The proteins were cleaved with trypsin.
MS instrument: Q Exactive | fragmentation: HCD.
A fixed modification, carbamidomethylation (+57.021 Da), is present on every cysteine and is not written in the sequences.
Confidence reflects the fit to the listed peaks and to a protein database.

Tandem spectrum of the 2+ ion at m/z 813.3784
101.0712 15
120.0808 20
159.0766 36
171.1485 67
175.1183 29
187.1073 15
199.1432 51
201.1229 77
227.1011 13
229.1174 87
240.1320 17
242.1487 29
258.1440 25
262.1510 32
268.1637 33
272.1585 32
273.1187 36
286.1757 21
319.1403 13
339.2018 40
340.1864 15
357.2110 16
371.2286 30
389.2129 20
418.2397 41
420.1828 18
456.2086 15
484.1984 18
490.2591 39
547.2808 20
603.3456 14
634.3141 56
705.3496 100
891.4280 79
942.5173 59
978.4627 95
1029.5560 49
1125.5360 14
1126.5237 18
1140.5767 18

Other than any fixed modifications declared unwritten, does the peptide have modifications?
No modification to report.

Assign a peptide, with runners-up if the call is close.
VETGNFSWASEGVSR
Conf.: very high, 99%

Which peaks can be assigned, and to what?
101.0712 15 none
120.0808 20 imm F
159.0766 36 int. TG
171.1485 67 none
175.1183 29 y(1)
187.1073 15 int. VS
199.1432 51 none
201.1229 77 a(2)
227.1011 13 none
229.1174 87 b(2)
240.1320 17 none
242.1487 29 none
258.1440 25 none
262.1510 32 y(2)
268.1637 33 none
272.1585 32 none
273.1187 36 int. TGN
286.1757 21 none
319.1403 13 int. GNF
339.2018 40 none
340.1864 15 none
357.2110 16 none
371.2286 30 none
389.2129 20 none
418.2397 41 y(4)
420.1828 18 none
456.2086 15 none
484.1984 18 b(5)-NH3
490.2591 39 none
547.2808 20 y(5)
603.3456 14 none
634.3141 56 y(6)
705.3496 100 y(7)
891.4280 79 y(8)
942.5173 59 none
978.4627 95 y(9)
1029.5560 49 none
1125.5360 14 y(10)
1126.5237 18 none
1140.5767 18 none

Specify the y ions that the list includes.
y1, y2, y4, y5, y6, y7, y8, y9 and y10.

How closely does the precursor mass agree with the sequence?
The m/z should be 813.3814 in theory, so the error is -3.6 ppm.